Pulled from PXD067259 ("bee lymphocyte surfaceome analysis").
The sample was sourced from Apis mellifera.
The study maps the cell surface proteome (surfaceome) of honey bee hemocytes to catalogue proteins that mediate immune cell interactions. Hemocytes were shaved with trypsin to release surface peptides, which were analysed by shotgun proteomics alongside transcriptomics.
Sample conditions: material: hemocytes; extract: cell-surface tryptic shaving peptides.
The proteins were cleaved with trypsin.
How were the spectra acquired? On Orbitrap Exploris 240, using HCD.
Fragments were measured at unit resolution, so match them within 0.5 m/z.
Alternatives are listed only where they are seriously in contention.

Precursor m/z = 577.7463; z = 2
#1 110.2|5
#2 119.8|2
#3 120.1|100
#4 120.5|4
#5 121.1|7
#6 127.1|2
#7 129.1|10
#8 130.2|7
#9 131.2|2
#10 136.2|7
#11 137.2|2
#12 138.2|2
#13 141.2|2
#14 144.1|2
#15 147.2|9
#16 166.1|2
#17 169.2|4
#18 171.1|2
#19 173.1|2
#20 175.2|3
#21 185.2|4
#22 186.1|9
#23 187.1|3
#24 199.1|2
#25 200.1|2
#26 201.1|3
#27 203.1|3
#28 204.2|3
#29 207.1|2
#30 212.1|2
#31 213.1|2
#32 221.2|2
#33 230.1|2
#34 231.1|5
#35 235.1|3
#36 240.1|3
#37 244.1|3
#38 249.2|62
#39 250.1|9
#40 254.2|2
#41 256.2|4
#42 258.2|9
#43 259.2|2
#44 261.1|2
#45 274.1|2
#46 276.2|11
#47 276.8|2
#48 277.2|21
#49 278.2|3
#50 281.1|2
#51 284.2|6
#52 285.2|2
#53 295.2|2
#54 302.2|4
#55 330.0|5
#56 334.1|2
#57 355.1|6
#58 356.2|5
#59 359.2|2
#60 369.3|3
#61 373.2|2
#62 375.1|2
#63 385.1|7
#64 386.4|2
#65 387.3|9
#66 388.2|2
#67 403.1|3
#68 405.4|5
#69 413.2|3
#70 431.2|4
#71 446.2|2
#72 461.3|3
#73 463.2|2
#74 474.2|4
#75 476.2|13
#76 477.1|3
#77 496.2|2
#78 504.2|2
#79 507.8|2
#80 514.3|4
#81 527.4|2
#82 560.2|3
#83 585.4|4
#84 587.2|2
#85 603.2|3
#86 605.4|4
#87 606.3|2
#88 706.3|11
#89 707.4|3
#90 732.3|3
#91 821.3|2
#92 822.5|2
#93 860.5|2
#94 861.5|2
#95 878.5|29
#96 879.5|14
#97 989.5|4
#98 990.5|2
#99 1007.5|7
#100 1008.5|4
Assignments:
- y1, 147.2
- y2, 276.2
- y3, 405.4
- y4, 476.2
- y5, 605.4
- y6, 706.3
- y8, 878.5
- y9, 1007.5
- b2, 277.2
- y1-H2O, 129.1
- y2-H2O, 258.2
- y3-H2O, 387.3
- y8-H2O, 860.5
- y9-H2O, 989.5
- b7-H2O, 732.3
- a2, 249.2
- y4 M+1, 477.1
- y5 M+1, 606.3
- y6 M+1, 707.4
Proposed peptides:
1. FEGDTEAEEK (near certain)
Mods: none
Elemental formula: C48H71N11O22
Calculated mass: 1153.4775 Da
Explained intensity: 38%
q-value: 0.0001
Precursor neutral mass: 1153.478 Da